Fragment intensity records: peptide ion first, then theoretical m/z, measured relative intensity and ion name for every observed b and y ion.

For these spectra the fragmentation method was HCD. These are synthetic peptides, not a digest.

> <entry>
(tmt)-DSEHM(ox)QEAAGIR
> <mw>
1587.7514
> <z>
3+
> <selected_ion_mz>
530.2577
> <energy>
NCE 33
No.	peak_mz	intensity	Ion
1	175.119	0.18	y1
2	345.224	0.09	y3
3	349.669	1.00	b4²⁺
4	416.262	0.19	y4
5	423.187	0.54	b5²⁺
6	432.229	0.03	b2
7	446.221	0.17	y8²⁺
8	487.216	0.25	b6²⁺
9	487.299	0.47	y5
10	514.751	0.10	y9²⁺
11	551.737	0.27	b7²⁺
12	561.272	0.56	b3
13	587.256	0.08	b8²⁺
14	616.341	0.55	y6
15	622.788	0.07	y11²⁺
16	651.285	0.10	b10²⁺
17	698.331	0.36	b4
18	744.400	0.59	y7
19	891.435	0.11	y8

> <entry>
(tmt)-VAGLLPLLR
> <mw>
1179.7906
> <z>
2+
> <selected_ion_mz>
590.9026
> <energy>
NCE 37
No.	peak_mz	intensity	Ion
1	175.119	0.65	y1
2	288.203	0.05	y2
3	329.239	0.37	b1
4	391.268	0.03	y7²⁺
5	400.276	0.17	b2
6	401.287	0.03	y3
7	457.297	0.13	b3
8	498.340	0.20	y4
9	570.381	0.58	b4
10	611.424	0.08	y5
11	683.465	1.00	b5
12	724.508	0.05	y6
13	780.518	0.05	b6
14	781.529	0.23	y7
15	852.567	0.64	y8
16	893.602	0.28	b7
17	1006.686	0.10	b8

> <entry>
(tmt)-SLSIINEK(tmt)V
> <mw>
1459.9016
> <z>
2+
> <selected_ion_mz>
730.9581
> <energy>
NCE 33
No.	peak_mz	intensity	Ion
1	317.202	0.68	b1
2	430.286	0.55	b2
3	475.344	0.62	y2
4	516.319	0.03	y7²⁺
5	517.318	0.66	b3
6	604.387	0.21	y3
7	630.402	0.60	b4
8	672.419	1.00	b8²⁺
9	718.430	0.64	y4
10	743.486	0.50	b5
11	831.514	0.50	y5
12	857.529	0.17	b6
13	944.598	0.18	y6
14	986.572	0.24	b7
15	1031.630	0.33	y7
16	1144.714	0.17	y8

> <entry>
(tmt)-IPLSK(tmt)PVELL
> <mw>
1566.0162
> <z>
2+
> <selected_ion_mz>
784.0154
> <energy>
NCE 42
No.	peak_mz	intensity	Ion
1	132.102	0.02	y1
2	245.186	0.02	y2
3	343.254	1.00	b1
4	374.229	0.01	y3
5	440.307	0.04	b2
6	473.297	0.02	y4
7	499.344	0.15	b5²⁺
8	547.871	0.02	b6²⁺
9	553.391	0.07	b3
10	570.350	0.07	y5
11	597.405	0.05	b7²⁺
12	640.423	0.06	b4
13	661.926	0.13	b8²⁺
14	718.468	0.02	b9²⁺
15	927.608	0.05	y6
16	1014.640	0.07	y7
17	1127.724	0.02	y8
18	1224.776	0.20	y9